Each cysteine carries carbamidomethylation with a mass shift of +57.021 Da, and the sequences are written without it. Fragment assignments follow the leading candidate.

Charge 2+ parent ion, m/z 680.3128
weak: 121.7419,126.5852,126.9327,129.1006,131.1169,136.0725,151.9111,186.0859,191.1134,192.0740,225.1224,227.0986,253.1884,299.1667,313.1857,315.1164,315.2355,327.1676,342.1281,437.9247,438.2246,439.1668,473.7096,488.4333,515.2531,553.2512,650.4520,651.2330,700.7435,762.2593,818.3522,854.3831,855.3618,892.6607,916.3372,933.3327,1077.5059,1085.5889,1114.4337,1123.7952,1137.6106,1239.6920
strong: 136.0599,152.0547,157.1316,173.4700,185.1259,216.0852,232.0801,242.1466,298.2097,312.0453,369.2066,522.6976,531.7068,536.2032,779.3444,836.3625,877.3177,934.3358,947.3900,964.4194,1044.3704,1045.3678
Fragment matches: y3 +PSR[+10.0083] = 369.2066 | y4 +S[+79.9663] = 536.2032 | y5 +D = 651.2330 | y7 +PE = 877.3177 | y7 2+ = 439.1668 | y8 +G = 934.3358 | y9 2+ +Q = 531.7068 | b2 +LA = 185.1259 | b3 +I = 298.2097 | y4-H3PO4 = 438.2246 | y5-H3PO4 = 553.2512 | y6-H2O = 762.2593 | y7-H3PO4 = 779.3444 | y8-H3PO4 = 836.3625 | y8-H2O = 916.3372 | y9-H3PO4 = 964.4194 | y9-H2O = 1044.3704 | y9-NH3 = 1045.3678 | y9-H2O 2+ = 522.6976 | b11-H3PO4 = 1077.5059 | a2 = 157.1316 | int QG = 186.0859 | int PE = 227.0986 | int IQ = 242.1466 | int IQG = 299.1667 | int AIQ = 313.1857 | int PED = 342.1281
Best match: LAIQGPEDS[+79.9663]PSR[+10.0083] (0.98)
Mods: phosphorylation on S9 and a heavy SILAC label on R12; Molecular formula: C47[13C]6H89N12[15N]4O23P; Mass error: +0.3 ppm; Explained intensity: 54%; Bond coverage: 7 of 11; Order not fixed by the main ion series: L1-A2, P6-E7, P10-R12

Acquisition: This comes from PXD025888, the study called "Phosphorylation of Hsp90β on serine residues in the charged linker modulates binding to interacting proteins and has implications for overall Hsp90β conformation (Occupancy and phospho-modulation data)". The specimen is from Homo sapiens. Instrument used: Orbitrap Fusion.